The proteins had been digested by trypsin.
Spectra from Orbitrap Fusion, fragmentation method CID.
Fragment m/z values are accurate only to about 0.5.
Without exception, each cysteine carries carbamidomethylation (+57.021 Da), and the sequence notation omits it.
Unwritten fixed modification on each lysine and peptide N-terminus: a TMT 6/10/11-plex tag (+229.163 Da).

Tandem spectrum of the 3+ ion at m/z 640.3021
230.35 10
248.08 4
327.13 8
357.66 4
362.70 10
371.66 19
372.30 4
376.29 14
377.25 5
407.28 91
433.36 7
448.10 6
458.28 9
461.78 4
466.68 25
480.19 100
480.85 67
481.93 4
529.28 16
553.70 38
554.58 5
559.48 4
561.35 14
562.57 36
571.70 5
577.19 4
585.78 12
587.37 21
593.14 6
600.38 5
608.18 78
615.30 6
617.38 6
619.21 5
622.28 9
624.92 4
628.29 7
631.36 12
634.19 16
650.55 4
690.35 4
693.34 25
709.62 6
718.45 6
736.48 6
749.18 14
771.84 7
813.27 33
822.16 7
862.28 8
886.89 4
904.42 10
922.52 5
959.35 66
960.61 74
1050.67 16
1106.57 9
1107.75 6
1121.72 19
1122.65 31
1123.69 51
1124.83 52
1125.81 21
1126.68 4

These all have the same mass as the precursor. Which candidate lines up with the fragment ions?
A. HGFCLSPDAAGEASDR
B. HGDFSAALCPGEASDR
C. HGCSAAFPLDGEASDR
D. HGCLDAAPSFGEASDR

The peptide is HGCSAAFPLDGEASDR (C).

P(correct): 0.99
Explained peaks: 371.66 b5++ | 407.28 b6++ | 448.10 y4 | 480.19 y9++ | 480.85 b7++ | 529.28 b8++ | 553.70 y10++ | 577.19 y5 | 585.78 b9++ | 624.92 y12++ | 634.19 y6 | 736.48 b12++ | 749.18 y7 | 771.84 b13++ | 813.27 b6 | 862.28 y8 | 959.35 y9 | 1106.57 y10 | 1107.75 y10 13C